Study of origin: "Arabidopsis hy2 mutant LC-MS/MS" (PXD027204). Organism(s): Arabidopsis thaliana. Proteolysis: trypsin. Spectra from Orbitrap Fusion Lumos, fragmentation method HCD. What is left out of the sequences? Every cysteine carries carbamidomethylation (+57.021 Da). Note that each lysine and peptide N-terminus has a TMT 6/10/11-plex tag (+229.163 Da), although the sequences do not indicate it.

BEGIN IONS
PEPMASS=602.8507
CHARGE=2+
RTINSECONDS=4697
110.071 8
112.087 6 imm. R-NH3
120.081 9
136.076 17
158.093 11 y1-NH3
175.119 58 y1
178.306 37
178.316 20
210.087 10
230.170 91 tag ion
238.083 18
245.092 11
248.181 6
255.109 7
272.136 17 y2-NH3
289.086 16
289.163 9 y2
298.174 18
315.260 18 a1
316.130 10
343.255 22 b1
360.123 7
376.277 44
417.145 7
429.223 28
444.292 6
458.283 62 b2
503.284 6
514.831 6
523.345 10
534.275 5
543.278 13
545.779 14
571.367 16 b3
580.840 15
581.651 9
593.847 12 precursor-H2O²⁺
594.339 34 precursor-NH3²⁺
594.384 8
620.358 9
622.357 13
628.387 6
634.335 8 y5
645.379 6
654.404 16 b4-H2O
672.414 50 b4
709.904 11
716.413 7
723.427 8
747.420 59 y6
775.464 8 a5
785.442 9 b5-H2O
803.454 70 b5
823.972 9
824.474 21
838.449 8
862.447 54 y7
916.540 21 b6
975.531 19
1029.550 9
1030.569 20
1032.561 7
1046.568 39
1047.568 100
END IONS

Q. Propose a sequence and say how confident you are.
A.
#1 IDLTMLNR [0.99]